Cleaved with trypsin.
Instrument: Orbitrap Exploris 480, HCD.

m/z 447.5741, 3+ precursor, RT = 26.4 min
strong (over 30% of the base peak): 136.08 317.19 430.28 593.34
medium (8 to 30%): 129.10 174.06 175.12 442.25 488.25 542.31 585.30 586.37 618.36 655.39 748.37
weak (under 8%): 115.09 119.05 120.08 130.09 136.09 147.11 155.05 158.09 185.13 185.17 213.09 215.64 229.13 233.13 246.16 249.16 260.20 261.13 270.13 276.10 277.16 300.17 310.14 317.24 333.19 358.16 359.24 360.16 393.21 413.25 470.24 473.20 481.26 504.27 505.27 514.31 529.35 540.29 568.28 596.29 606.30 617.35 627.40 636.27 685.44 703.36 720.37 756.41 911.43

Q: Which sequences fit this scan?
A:
1. KFPDPYYIAAR 0.99

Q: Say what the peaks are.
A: 120.08 [imm F], 136.08 [imm Y], 158.09 [y1-NH3], 175.12 [y1], 185.13 [internal IA], 213.09 [internal PD], 215.64 [y4++], 229.13 [y2-NH3], 233.13 [internal PY-CO], 246.16 [y2], 249.16 [internal YI-CO], 261.13 [internal PY], 277.16 [internal YI], 300.17 [y3-NH3], 310.14 [internal PDP], 317.19 [y3], 360.16 [internal FPD], 413.25 [y4-NH3], 430.28 [y4], 470.24 [b4-H2O], 473.20 [internal PDPY], 488.25 [b4], 568.28 [b5-NH3], 585.30 [b5], 593.34 [y5], 636.27 [internal PDPYY], 720.37 [a6], 748.37 [b6], 756.41 [y6], 911.43 [b7]
Further peaks fit a co-eluting peptide: RAAATALVGGLALR (3+, m/z 447.28): 359.24 [y3], 529.35 [y5], 542.31 [b6], 586.37 [y6], 655.39 [b7], 685.44 [y7]